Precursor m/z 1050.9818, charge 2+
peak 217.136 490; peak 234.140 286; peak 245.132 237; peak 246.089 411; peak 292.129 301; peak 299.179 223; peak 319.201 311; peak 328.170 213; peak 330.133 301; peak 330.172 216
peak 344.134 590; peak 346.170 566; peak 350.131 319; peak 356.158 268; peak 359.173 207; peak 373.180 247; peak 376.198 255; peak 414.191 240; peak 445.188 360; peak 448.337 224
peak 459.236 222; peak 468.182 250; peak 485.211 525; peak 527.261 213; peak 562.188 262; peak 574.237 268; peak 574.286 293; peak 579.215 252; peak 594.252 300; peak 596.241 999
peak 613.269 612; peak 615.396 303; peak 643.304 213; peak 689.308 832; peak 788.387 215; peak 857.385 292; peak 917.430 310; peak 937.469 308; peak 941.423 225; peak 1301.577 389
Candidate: QAGNNQPFTLDDVQYMIF
Probability correct: 60%
Competing matches: something else (prob. 40%)
Labelled peaks: 485.211 b5, 613.269 b6, 857.385 b8, 1301.577 b12, 468.182 b5-17, 596.241 b6-17, 941.423 b9-17, 574.286 int PFTLD

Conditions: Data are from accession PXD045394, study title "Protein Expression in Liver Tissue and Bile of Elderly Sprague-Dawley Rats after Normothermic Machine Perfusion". The analysed material came from Rattus norvegicus. The sample: strain: Sprague-Dawley; material: liver tissue. The digest was prepared with trypsin. The instrument in this experiment was impact II.